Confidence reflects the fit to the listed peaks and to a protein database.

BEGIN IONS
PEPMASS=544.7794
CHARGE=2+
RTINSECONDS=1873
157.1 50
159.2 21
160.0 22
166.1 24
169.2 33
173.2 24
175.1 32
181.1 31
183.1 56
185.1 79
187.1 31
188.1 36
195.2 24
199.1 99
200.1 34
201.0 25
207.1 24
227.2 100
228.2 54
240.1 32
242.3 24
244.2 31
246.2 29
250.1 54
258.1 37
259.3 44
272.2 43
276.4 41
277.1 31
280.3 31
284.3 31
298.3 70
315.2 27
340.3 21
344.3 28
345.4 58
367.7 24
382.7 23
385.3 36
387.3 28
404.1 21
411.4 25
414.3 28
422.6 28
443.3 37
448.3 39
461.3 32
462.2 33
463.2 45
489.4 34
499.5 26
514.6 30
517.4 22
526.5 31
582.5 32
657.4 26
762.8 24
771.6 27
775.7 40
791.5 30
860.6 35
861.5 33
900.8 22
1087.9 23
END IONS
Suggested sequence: SPLSELGEEK
How sure: 65%
Precursor neutral mass: 1087.544 Da
Assignments:
- y2 +EK, 276.4
- y4 +GE, 462.2
- y7 +SEL, 791.5
- b2 +SP, 185.1
- b3 +L, 298.3
- b4 +S, 385.3
- b3-H2O, 280.3
- a2, 157.1
- y3-H2O or y7-H2O²⁺, 387.3

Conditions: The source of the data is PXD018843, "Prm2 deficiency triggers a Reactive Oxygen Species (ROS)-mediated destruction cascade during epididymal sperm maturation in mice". Taxon: Mus musculus. The study asks how loss of protamine 2 causes secondary sperm defects in mice. Epididymal sperm proteomes of Prm2-deficient, heterozygous and wild-type males were compared by label-free quantitative proteomics. Proteins were cut into peptides with trypsin. Note that the data were acquired on LTQ Orbitrap Elite with CID fragmentation. Fragment m/z values are accurate only to about 0.5.